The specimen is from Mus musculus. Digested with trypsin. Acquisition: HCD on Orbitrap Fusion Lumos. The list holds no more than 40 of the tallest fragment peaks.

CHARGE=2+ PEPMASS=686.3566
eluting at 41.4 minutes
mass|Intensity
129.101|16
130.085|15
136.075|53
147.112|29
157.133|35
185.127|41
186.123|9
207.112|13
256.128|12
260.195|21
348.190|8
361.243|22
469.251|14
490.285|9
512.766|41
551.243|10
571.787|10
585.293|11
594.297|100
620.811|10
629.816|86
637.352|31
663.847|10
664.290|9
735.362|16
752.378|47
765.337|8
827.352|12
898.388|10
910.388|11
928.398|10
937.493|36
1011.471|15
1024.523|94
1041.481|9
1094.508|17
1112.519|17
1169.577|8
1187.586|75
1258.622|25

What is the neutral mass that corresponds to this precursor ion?
The calculation (m/z − 1.00728) × 2 returns 1370.699 Da.

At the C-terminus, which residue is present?
K, lysine.

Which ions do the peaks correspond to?
m/z 147.112: y1
m/z 260.195: y2
m/z 361.243: y3
m/z 490.285: y4
m/z 637.352: y5
m/z 752.378: y6
m/z 937.493: y7
m/z 469.251: y7(2+)
m/z 1024.523: y8
m/z 512.766: y8(2+)
m/z 1187.586: y9
m/z 594.297: y9(2+)
m/z 1258.622: y10
m/z 629.816: y10(2+)
m/z 185.127: b2
m/z 348.190: b3
m/z 735.362: b6
m/z 1011.471: b8
m/z 1112.519: b9
m/z 129.101: y1-H2O
m/z 130.085: y1-NH3
m/z 1169.577: y9-H2O
m/z 585.293: y9-H2O(2+)
m/z 620.811: y10-H2O(2+)
m/z 1094.508: b9-H2O
m/z 157.133: a2
m/z 551.243: internal-YSK[+57.0215]D
m/z 136.075: imm. Y

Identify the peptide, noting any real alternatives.
IAYSK[+57.0215]DFETLK
ID confidence: good

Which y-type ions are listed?
y1, y2, y3, y4, y5, y6, y7, y8, y9 and y10.

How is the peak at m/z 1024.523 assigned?
m/z 1024.523 = y8; the last 8 residues (SKDFETLK), charge 1+.

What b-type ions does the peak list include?
b2, b3, b6, b8 and b9.

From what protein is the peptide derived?
Glutathione S-transferase class-mu 26 kDa isozyme (P08515, Schistosoma japonicum), residues 109 to 119.